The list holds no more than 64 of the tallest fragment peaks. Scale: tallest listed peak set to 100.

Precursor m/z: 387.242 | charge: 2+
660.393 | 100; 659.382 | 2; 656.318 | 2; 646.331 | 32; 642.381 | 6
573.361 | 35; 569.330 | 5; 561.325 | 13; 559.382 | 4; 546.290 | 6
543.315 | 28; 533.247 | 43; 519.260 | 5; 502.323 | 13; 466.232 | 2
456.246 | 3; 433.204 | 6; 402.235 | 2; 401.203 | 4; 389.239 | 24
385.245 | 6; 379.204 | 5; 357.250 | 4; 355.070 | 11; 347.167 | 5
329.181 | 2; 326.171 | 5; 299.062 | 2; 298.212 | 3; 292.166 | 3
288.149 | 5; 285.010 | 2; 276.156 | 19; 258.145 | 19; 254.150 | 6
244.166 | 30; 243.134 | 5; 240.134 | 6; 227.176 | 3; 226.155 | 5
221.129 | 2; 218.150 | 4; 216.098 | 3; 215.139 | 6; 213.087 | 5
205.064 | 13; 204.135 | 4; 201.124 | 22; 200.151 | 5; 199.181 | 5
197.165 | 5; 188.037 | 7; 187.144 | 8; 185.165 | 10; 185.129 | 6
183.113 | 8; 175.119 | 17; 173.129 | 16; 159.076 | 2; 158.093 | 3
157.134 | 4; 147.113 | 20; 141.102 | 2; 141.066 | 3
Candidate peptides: {"LSAILEK": "70%", "ISAIIEK": "25%"}
Observed mass: 772.469 Da
Identified fragments (top candidate): 660.393: y6 | 573.361: y5 | 244.166: a3 | 389.239: y3 | 201.124: b2 | 147.113: y1 | 258.145: y2-H2O | 276.156: y2 | 173.129: a2 | 502.323: y4 | 183.113: b2-H2O | 254.150: b3-H2O | 385.245: b4 | 215.139: int. LE-CO | 185.129: int. AI | 642.381: y6-H2O | 243.134: int. LE | 199.181: int. IL-CO | 157.134: int. AI-CO | 357.250: a4 | 298.212: int. AIL | 227.176: int. IL | 141.066: int. SA-H2O | 159.076: int. SA

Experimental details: Organism: Mus musculus. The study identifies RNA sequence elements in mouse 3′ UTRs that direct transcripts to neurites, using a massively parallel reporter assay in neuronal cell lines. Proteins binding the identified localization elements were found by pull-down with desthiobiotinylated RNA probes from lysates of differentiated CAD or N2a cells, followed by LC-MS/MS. Experimental condition: material: RNA pull-down eluate from differentiated neuronal cell lysate; extract: desthiobiotinylated RNA affinity purification. Peptides were produced with trypsin as the protease. Tandem mass spectra were obtained on Q Exactive HF. These are deconvoluted peaks, so an ion of higher charge, the precursor included, can appear at its 1+ m/z.